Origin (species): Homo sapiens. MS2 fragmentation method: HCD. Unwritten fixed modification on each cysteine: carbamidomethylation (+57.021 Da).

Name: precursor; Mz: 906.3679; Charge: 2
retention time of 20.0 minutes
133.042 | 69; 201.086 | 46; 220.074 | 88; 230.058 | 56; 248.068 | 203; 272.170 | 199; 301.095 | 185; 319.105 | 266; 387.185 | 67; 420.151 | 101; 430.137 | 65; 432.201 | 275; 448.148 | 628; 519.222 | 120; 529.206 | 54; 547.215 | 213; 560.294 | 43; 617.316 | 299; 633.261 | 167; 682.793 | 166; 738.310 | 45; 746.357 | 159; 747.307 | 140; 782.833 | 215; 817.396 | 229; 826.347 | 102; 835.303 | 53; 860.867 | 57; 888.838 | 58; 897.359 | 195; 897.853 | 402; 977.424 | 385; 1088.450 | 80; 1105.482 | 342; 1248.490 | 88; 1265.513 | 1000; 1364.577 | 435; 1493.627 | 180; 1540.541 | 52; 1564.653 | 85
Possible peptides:
1. CSAEVCQCAEGKCPR | 99%
Formula: C68H114N24O26S4; Theoretical neutral mass: 1810.7219 Da; Backbone bonds with an ion: 13 of 14; Precursor neutral mass: 1810.721 Da; Residues the ladder does not order: P14-R15
Annotation:
- 272.170: y2
- 432.201: y3
- 560.294: y4
- 617.316: y5
- 746.357: y6
- 817.396: y7
- 977.424: y8
- 1105.482: y9
- 1265.513: y10
- 633.261: y10++
- 1364.577: y11
- 682.793: y11++
- 1493.627: y12
- 747.307: y12++
- 1564.653: y13
- 782.833: y13++
- 826.347: y14++
- 248.068: b2
- 319.105: b3
- 448.148: b4
- 547.215: b5
- 835.303: b7
- 1088.450: y9-NH3
- 1248.490: y10-NH3
- 738.310: y12-H2O++
- 230.058: b2-H2O
- 301.095: b3-H2O
- 430.137: b4-H2O
- 529.206: b5-H2O
- 133.042: a1
- 220.074: a2
- 420.151: a4
- 519.222: a5
- 897.359: parent-H2O++
- 897.853: parent-NH3++
- 201.086: int AE
- 387.185: int SAEV